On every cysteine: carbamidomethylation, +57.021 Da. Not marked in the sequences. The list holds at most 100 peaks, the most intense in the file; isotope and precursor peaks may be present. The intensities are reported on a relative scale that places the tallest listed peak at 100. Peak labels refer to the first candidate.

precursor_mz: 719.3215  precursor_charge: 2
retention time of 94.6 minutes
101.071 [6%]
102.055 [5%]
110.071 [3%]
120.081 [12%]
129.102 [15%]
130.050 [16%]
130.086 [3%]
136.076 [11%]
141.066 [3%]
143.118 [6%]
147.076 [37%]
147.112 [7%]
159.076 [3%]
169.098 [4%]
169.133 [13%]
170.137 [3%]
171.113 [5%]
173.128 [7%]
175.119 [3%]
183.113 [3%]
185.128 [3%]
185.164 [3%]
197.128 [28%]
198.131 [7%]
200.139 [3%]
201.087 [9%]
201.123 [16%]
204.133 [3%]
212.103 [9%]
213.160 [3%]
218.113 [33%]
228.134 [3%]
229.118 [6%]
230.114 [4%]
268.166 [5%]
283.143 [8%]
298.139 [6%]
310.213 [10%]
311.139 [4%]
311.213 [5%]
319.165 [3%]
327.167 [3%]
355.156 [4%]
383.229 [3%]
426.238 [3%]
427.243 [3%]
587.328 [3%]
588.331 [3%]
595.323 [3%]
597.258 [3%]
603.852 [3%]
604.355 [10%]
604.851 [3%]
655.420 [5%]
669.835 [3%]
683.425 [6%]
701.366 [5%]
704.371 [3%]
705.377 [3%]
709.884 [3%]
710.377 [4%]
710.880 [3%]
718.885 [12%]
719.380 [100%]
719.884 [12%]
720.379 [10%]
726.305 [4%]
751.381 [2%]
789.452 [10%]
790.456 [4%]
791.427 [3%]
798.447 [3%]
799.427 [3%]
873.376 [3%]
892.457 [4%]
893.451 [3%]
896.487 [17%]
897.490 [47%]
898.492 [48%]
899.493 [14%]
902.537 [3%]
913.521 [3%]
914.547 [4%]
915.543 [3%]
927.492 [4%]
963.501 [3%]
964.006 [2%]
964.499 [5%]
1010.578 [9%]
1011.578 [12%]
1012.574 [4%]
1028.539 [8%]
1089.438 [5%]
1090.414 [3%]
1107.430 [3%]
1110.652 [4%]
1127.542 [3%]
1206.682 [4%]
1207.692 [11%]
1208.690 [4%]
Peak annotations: imm. Q 101.071, imm. E 102.055, imm. F 120.081, y1-NH3 130.050, imm. Y 136.076, y1 147.076, y2-NH3 201.087, y2 218.113, a2 283.143, b2 311.139, b6 726.305, b7 873.376, b9-H2O 1089.438, b9-NH3 1090.414
Possible sequences:
1. YFTNAEFM(+15.99)SIAQ (confident, 99%)
Chemical formula: C65H92N14O21S
Bonds covered: 5 of 11

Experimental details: Enzyme used for proteolysis: trypsin. Run on Orbitrap Exploris 480, fragmented with HCD.